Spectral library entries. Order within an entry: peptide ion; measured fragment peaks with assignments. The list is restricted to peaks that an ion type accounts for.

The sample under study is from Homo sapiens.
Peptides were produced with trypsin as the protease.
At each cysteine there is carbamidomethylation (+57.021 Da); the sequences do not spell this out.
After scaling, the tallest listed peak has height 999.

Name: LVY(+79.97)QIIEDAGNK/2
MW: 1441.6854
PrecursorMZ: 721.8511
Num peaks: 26
318.175 24 y3
372.098 44 int. Y(+79.97)Q
389.217 20 y4
456.186 87 b3
485.181 20 int. Y(+79.97)QI
504.241 17 y5
584.249 122 b4
598.267 27 int. Y(+79.97)QII
633.282 178 y6
665.306 81 y11²⁺
669.339 14 a5
672.850 13 precursor-H3PO4²⁺
680.315 15 b5-NH3
697.333 78 b5
712.855 14 precursor-H2O²⁺
713.338 32 precursor-NH3²⁺
746.367 201 y7
810.413 46 b6
859.447 105 y8
939.456 36 b7
987.512 107 y9
1054.492 21 b8
1125.514 15 b9
1230.539 154 y10
1296.604 12 b11
1442.694 999 precursor
Certainty: near certain

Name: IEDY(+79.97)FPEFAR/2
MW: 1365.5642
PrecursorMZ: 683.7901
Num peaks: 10
393.230 104 y3
562.726 107 y8²⁺
635.170 93 int. EDY(+79.97)F
675.283 238 precursor-NH3²⁺
766.388 480 y6
845.301 97 b6
1009.408 82 y7
1124.449 555 y8
1253.486 526 y9
1366.573 999 precursor
Certainty: near certain

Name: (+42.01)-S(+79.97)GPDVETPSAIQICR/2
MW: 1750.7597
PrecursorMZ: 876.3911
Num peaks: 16
381.141 321 b4-H3PO4
480.209 999 b5-H3PO4
576.294 464 y4
578.183 73 b5
609.254 952 b6-H3PO4
689.373 304 y5
707.229 297 b6
710.299 683 b7-H3PO4
743.370 216 y13²⁺
807.346 117 b8-H3PO4
847.452 72 y7
927.481 84 y8-NH3
944.507 756 y8
1045.554 251 y9
1174.584 885 y10
1206.563 78 b12-H3PO4
Certainty: near certain

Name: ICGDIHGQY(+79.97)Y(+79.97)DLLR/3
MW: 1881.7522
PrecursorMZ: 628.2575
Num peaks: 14
274.126 50 b2
333.086 44 int. CGD
585.719 59 y8-NH3²⁺
662.759 38 y9²⁺
663.263 61 y9²⁺ M+1
719.296 36 y10²⁺
741.743 103 b11²⁺
876.324 44 y13-H2O²⁺
1002.369 41 y6
1187.457 103 y8
1609.644 999 y12
1752.645 311 y13-NH3
1769.676 860 y13
1882.759 299 precursor
Certainty: near certain

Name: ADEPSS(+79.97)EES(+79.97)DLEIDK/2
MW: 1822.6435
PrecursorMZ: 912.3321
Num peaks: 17
244.132 19 y2-H2O
375.221 14 y3
500.201 25 b5
504.266 43 y4
698.260 17 b7-H3PO4
706.259 12 y11²⁺
732.376 17 y6
746.268 16 y12-NH3²⁺
746.771 19 y12-NH3²⁺ M+1
796.233 11 b7
899.372 55 y7
1028.421 17 y8
1226.480 11 y10-H3PO4
1410.575 80 y12-H3PO4
1508.545 343 y12
1637.594 47 y13
1823.654 999 precursor
Certainty: very likely